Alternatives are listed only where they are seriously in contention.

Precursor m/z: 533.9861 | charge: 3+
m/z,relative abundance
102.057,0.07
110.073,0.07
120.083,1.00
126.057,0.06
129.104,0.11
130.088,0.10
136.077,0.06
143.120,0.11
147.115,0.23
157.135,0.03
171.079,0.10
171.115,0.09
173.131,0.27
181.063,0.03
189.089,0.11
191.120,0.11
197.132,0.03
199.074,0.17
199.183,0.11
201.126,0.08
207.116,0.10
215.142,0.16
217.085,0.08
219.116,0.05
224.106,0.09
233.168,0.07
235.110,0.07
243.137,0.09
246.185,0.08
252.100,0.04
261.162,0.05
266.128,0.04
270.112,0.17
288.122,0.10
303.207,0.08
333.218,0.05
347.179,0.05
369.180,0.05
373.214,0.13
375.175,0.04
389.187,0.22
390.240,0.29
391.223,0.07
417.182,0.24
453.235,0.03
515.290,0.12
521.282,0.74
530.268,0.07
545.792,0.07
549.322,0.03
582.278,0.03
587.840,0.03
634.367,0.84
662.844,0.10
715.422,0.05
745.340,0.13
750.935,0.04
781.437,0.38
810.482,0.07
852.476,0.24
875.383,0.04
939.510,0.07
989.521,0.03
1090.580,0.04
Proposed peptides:
1) VAALAHNLPVLQPEK (prob. 0.90)
Modifications: none
Molecular formula: C73H122N20O20
Calculated monoisotopic mass: 1598.9144 Da
Bond coverage: 6 of 14
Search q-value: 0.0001
Residues whose order the peaks leave open: A3-A5, H6-L8, P9-Q12, P13-E14
Marked peaks: 147.115 is y1; 373.214 is y3; 129.104 is y1-H2O; 143.120 is a2; 130.088 is y1-NH3; 171.115 is b2; 102.057 is imm(E); 810.482 is y7; 110.073 is imm(H); 715.422 is y13^2; 750.935 is y14^2; 587.840 is y10^2
Probable co-eluting peptide: ESAFLMSGVK (2+, m/z 534.78): 217.085 is b2; 246.185 is y2; 288.122 is b3; 303.207 is y3; 390.240 is y4; 521.282 is y5; 634.367 is y6; 781.437 is y7; 852.476 is y8; 939.510 is y9

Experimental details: The sample: material: bacterial cells; medium: meat simulation medium; time: exponential growth phase. The peptides come from proteins digested with trypsin. Peptides were fragmented with HCD and the spectra were recorded on Q Exactive HF-X.